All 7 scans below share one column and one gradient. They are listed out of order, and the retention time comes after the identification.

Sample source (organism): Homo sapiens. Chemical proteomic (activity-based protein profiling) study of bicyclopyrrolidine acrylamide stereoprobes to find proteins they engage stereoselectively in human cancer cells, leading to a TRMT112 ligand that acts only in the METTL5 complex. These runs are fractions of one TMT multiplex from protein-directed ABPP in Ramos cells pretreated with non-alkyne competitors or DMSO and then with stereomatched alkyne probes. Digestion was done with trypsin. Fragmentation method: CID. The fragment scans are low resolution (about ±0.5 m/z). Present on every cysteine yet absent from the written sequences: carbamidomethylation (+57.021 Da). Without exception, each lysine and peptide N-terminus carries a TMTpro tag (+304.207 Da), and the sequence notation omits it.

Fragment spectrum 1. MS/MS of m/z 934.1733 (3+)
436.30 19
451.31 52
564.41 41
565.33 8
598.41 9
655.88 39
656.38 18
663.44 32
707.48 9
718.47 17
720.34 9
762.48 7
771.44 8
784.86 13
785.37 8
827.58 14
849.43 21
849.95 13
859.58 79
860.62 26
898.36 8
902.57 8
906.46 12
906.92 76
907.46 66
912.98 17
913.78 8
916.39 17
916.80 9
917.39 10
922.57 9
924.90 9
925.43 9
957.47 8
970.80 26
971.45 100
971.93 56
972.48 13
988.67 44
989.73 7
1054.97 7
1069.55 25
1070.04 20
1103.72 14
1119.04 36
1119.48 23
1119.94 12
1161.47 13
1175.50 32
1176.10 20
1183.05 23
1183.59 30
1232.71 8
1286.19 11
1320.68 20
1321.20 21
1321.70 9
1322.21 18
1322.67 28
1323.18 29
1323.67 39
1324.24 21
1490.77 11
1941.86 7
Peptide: MPTKEDEEEDEPVVIK
Match probability: 99%
Competing matches: n/a
Explained peaks: b(1) at 436.30; y(1) at 451.31; y(2) at 564.41; y(2) isotope at 565.33; b(5)++ at 598.41; b(6)++ at 655.88; y(3) at 663.44; b(7)++ at 720.34; y(4) at 762.48; b(8)++ at 784.86; b(9)++ at 849.43; y(5) at 859.58; y(5) isotope at 860.62; b(10)++ at 906.92; b(11)++ at 971.45; y(6) at 988.67; y(6) isotope at 989.73; b(13)++ at 1069.55; y(7) at 1103.72; b(14)++ at 1119.04; b(15)++ at 1175.50; y(15)++ at 1183.59; y(8) at 1232.71; y(10) at 1490.77; b(11) at 1941.86
Elution time: 71.6 minutes

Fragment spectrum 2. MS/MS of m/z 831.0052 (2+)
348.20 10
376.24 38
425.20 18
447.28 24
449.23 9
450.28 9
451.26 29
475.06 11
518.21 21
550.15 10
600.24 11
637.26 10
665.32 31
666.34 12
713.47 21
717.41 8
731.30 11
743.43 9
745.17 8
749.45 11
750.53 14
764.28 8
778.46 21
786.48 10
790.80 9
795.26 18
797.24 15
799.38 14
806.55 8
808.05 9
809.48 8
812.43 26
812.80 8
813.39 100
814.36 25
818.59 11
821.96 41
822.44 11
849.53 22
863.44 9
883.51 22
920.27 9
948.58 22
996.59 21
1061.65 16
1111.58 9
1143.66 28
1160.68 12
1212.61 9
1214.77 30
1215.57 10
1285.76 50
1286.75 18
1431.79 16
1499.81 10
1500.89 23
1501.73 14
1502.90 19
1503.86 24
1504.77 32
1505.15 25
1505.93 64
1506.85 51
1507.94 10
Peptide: AAAFLAVLVASAPR
Match probability: 99%
Competing matches: n/a
Explained peaks: a(1) at 348.20; b(1) at 376.24; b(2) at 447.28; b(3) at 518.21; y(6) at 600.24; b(4) at 665.32; b(4) isotope at 666.34; y(7) at 713.47; a(5) at 750.53; b(5) at 778.46; y(8) at 812.43; precursor-H2O++ at 821.96; b(6) at 849.53; y(9) at 883.51; b(7) at 948.58; y(10) at 996.59; b(8) at 1061.65; y(11) at 1143.66; b(9) at 1160.68; y(12) at 1214.77; y(13) at 1285.76; y(13) isotope at 1286.75
Elution time: 166.7 minutes

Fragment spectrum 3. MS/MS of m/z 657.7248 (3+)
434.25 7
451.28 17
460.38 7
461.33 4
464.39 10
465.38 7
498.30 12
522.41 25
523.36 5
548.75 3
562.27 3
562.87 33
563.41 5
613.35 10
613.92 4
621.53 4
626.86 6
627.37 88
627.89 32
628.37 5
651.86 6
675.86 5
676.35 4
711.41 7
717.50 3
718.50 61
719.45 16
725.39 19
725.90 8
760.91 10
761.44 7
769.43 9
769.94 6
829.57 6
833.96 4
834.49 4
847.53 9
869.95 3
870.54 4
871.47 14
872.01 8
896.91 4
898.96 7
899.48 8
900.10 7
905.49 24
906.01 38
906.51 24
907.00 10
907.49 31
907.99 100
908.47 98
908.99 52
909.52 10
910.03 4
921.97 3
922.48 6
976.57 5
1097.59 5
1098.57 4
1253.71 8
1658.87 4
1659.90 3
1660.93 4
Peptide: EKEEEPVAK
Match probability: 99%
Competing matches: n/a
Explained peaks: y(1) at 451.28; b(3)++ at 498.30; y(2) at 522.41; y(2) isotope at 523.36; b(4)++ at 562.87; y(3) at 621.53; b(5)++ at 627.37; precursor-H2O+++ at 651.86; b(6)++ at 675.86; y(4) at 718.50; y(4) isotope at 719.45; b(7)++ at 725.39; y(8)++ at 769.43; y(5)-H2O at 829.57; y(5) at 847.53; y(6) at 976.57; b(5) at 1253.71
Elution time: 27.4 minutes

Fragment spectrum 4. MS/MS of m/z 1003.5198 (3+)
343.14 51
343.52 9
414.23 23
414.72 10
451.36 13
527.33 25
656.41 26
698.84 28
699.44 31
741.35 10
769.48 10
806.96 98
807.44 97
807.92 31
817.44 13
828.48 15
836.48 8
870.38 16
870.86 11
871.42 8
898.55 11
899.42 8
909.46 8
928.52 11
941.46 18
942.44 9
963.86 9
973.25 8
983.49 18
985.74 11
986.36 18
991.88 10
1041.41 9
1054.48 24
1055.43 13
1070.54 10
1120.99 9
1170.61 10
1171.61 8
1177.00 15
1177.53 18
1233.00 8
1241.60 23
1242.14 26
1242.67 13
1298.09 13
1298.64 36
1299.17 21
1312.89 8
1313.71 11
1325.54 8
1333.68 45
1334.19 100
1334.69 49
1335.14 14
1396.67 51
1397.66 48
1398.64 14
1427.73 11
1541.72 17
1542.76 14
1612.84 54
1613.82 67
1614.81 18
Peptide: GAGPQLLEELDNAPGSDAAELELAPAR
Match probability: 99%
Competing matches: n/a
Explained peaks: y(3) at 343.14; y(4) at 414.23; b(6)++ at 414.72; y(5) at 527.33; y(6) at 656.41; y(14)++ at 698.84; y(7) at 769.48; b(13)++ at 806.96; b(6) at 828.48; y(8) at 898.55; y(8) isotope at 899.42; b(7) at 941.46; b(7) isotope at 942.44; b(8) at 1070.54; b(20)++ at 1120.99; b(21)++ at 1177.53; b(22)++ at 1241.60; b(23)++ at 1298.64; b(10) at 1312.89; b(24)++ at 1333.68; y(14) at 1396.67; y(14) isotope at 1397.66; b(11) at 1427.73; b(12) at 1541.72; b(12) isotope at 1542.76; b(13) at 1612.84; b(13) isotope at 1613.82
Elution time: 130.8 minutes

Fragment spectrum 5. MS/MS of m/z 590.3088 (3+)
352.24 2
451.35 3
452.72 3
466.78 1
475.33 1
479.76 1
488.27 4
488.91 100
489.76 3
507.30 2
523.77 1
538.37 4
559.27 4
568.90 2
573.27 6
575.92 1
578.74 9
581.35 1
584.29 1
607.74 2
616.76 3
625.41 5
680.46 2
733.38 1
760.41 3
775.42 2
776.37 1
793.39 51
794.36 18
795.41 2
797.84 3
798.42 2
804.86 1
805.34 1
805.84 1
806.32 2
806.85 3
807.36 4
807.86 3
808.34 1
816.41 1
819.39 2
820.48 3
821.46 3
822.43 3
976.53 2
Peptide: RLEGTDPGTFSER
Match probability: 99%
Competing matches: n/a
Explained peaks: b(3)++ at 352.24; b(6)++ at 488.91; y(4) at 538.37; b(4) at 760.41; y(7) at 793.39; y(7) isotope at 794.36; b(12)++ at 797.84; b(6) at 976.53
Elution time: 27.7 minutes

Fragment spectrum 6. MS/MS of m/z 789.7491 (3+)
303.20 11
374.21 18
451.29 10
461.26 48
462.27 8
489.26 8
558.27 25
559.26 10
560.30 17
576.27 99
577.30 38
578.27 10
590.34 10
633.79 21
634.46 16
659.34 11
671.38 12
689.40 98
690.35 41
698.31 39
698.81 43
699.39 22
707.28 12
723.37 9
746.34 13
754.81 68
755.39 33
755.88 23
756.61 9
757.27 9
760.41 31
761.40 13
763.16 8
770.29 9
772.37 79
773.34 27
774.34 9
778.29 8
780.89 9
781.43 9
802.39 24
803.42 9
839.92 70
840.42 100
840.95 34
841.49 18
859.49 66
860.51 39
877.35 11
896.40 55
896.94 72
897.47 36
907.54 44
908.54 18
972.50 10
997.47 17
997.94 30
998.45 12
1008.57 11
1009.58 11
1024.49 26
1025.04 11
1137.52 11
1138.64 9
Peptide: DVAVAFTEEELGLLDSAQR
Match probability: 99%
Competing matches: n/a
Explained peaks: y(2) at 303.20; y(3) at 374.21; y(4) at 461.26; y(4) isotope at 462.27; y(5)-H2O at 558.27; y(5) at 576.27; y(5) isotope at 577.30; b(3) at 590.34; b(9)++ at 633.79; y(6) or b(4) at 689.40; b(10)++ at 698.81; b(11)++ at 754.81; b(5) at 760.41; b(5) isotope at 761.40; y(7) at 802.39; y(7) isotope at 803.42; y(15)++ or b(13)++ at 839.92; y(8) at 859.49; y(8) isotope at 860.51; b(14)++ at 896.94; b(6) at 907.54; b(6) isotope at 908.54; y(9) at 972.50; b(16)++ at 997.94; b(7) at 1008.57; b(8) at 1137.52; b(8) isotope at 1138.64
Elution time: 147.6 minutes

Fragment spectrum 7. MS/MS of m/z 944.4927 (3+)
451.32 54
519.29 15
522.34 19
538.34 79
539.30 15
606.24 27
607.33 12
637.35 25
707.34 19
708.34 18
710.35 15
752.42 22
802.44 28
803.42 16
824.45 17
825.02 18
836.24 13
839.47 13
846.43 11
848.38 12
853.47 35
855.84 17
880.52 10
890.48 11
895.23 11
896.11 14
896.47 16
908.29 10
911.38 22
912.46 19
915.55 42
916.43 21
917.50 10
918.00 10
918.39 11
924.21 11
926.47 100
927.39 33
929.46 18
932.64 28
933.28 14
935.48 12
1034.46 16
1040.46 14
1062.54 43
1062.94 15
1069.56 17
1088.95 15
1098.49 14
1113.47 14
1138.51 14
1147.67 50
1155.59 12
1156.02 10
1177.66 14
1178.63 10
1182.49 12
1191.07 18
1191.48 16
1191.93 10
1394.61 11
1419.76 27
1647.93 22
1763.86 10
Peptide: VDSPVIFDLEDLDSETDVSK
Match probability: 99%
Competing matches: n/a
Explained peaks: y(1) at 451.32; b(2) at 519.29; y(2) at 538.34; y(2) isotope at 539.30; b(3) at 606.24; b(3) isotope at 607.33; y(3) at 637.35; y(10)++ at 707.34; b(10)++ at 710.35; y(4) at 752.42; b(5) at 802.44; b(5) isotope at 803.42; b(12)++ at 824.45; y(5) at 853.47; b(6) at 915.55; b(6) isotope at 916.43; b(16)++ at 1040.46; b(7) at 1062.54; y(7) at 1069.56; b(17)++ at 1098.49; y(17)++ at 1113.47; b(18)-H2O++ at 1138.51; b(18)++ at 1147.67; b(8) at 1177.66; b(8) isotope at 1178.63; b(19)++ at 1191.07; b(10) at 1419.76; b(12) at 1647.93
Elution time: 143.6 minutes